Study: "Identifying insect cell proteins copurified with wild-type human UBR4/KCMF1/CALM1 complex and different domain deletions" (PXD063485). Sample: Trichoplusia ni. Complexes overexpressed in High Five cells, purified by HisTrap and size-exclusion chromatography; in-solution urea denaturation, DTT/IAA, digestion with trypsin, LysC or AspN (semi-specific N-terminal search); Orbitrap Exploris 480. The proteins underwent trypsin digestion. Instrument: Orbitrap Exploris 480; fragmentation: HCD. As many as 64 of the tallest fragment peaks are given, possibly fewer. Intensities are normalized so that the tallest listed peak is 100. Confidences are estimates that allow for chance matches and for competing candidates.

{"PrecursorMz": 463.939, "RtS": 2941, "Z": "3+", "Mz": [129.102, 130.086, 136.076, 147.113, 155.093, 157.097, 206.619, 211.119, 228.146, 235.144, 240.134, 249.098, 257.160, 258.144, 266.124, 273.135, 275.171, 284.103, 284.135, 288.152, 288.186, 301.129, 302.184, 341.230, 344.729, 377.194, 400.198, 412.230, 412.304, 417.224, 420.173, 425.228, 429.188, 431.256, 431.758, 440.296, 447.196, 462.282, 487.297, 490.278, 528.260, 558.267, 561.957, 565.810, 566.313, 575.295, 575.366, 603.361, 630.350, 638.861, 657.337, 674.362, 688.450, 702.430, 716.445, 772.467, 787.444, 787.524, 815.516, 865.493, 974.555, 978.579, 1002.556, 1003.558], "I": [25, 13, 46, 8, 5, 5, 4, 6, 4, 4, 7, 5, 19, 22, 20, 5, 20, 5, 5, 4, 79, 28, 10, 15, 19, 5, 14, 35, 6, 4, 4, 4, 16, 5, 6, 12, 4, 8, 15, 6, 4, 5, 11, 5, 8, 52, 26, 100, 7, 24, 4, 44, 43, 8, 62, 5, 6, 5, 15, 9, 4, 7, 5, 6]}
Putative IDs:
1) IARVYIVYHQK: 0.99
Modified residues: none
Elemental formula: C66H104N18O15
Calculated mass: 1388.7929 Da
Share of listed intensity explained: 74%
Bonds covered: 9 of 10
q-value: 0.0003
Source protein: Large ribosomal subunit protein uL29 (LOC113501556, A0A7E5WEG5)
Location: 54-64
Taxon: Trichoplusia ni
Measured neutral mass: 1388.795 Da
Peptide ends: one end was not made by the enzyme
Fragment assignments: 147.113 [y1], 275.171 [y2], 412.230 [y3], 206.619 [y3++], 575.295 [y4], 288.152 [y4++], 674.362 [y5], 787.444 [y6], 638.861 [y10++], 341.230 [b3], 440.296 [b4], 603.361 [b5], 302.184 [b5++], 716.445 [b6], 815.516 [b7], 978.579 [b8], 129.102 [y1-H2O], 130.086 [y1-NH3], 257.160 [y2-H2O], 258.144 [y2-NH3], 558.267 [y4-NH3], 657.337 [y5-NH3], 630.350 [y10-NH3++], 412.304 [a4], 575.366 [a5], 688.450 [a6], 228.146 [internal AR], 266.124 [internal HQ], 273.135 [internal YH-CO], 301.129 [internal YH], 400.198 [internal VYH], 429.188 [internal YHQ], 490.278 [internal ARVY], 528.260 [internal VYHQ], 136.076 [imm Y]